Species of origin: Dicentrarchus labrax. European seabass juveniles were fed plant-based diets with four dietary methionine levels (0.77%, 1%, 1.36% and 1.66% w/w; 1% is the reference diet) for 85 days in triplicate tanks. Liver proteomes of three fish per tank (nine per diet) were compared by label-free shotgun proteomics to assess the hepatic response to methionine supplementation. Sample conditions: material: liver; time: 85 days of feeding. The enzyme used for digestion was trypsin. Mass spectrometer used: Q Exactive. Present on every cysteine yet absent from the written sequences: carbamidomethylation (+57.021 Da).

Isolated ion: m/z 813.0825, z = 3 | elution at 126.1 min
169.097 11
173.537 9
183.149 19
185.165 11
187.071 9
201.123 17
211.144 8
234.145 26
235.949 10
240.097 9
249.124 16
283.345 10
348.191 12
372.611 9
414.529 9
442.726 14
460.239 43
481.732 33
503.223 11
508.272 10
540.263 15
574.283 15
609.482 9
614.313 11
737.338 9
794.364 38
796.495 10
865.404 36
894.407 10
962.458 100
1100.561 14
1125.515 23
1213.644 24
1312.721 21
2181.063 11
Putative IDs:
1) LGPLAEEFKDLVYPAGYNPESK 90%
Mods: none
Precursor error: +1.8 ppm
Protein: DNA helicase (XRCC6, E6ZGL6)
Protein positions: 530-551
Protein's organism: Dicentrarchus labrax
Neutral mass: 2436.226 Da
Order not shown by the fragments: L1-D10, P19-E20, S21-K22
Marked peaks:
- 962.46: y9
- 460.24: y4
- 794.36: y7
- 865.40: y8
- 481.73: y9(2+)
- 234.15: y2
- 1213.64: b11
- 1125.52: y10
- 1312.72: b12
- 183.15: int(PL-28)
- 540.26: int(PLAEE)
- 574.28: y5
- 1100.56: b10
- 503.22: int(PAGYN)
- 169.10: int(PA)
- 737.34: y6
- 211.14: int(PL)